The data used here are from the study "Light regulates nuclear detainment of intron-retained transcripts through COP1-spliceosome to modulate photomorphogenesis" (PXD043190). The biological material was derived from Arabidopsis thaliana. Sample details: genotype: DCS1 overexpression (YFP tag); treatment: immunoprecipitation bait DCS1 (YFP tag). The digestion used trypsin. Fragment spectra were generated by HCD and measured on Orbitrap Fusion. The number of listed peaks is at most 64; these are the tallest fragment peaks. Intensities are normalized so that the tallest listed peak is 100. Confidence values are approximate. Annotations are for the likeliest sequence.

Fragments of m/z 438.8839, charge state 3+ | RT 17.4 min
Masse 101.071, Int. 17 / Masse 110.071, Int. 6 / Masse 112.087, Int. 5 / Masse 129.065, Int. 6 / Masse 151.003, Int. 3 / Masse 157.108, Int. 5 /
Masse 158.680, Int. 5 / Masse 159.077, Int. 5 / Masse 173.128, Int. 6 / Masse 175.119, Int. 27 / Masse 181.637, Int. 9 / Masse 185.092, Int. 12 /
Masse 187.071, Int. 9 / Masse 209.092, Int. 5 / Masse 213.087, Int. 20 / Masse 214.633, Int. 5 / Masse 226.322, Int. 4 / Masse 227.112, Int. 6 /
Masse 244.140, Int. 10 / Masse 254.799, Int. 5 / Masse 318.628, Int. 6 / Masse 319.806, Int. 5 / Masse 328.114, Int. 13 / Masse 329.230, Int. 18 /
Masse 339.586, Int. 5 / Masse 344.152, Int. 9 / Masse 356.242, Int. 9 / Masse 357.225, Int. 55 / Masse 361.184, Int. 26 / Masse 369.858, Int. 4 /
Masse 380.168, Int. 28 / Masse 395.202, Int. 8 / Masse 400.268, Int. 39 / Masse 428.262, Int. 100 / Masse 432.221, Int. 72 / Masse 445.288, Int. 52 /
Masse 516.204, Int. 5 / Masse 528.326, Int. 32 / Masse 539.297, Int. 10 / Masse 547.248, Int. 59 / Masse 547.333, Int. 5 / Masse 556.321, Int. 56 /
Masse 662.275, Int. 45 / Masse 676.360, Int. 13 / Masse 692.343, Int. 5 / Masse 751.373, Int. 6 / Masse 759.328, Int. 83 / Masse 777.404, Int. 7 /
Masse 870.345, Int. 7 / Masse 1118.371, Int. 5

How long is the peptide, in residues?
It contains 12 residues.

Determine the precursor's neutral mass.
1313.630 Da, which is the difference m/z − 1.00728 multiplied by 3.

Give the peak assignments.
175.119 (y1), 361.184 (y3), 432.221 (y4), 547.248 (y5), 662.275 (y6), 759.328 (y7), 380.168 (y7^2), 244.140 (b2), 357.225 (b3), 428.262 (b4), 214.633 (b4^2), 556.321 (b5), 157.108 (y1-18), 227.112 (b2-17), 539.297 (b5-17), 751.373 (b7-17), 329.230 (a3), 400.268 (a4), 528.326 (a5), 129.065 (internal AG), 159.077 (internal DA-28), 185.092 (internal PD-28), 187.071 (internal DA), 213.087 (internal PD), 328.114 (internal PDD), 101.071 (imm. Q), 112.087 (imm. R-17)

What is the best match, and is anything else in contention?
RSIAQPDDAGER (confidence 0.99)

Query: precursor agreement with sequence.
Calc. m/z 438.8847, error -1.9 ppm.

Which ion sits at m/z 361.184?
Assignment for m/z 361.184: y3, i.e. the last 3 residues (GER), charge 1+.

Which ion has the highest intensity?
m/z 428.262, ion b4, the first 4 residues (RSIA), charge 1+.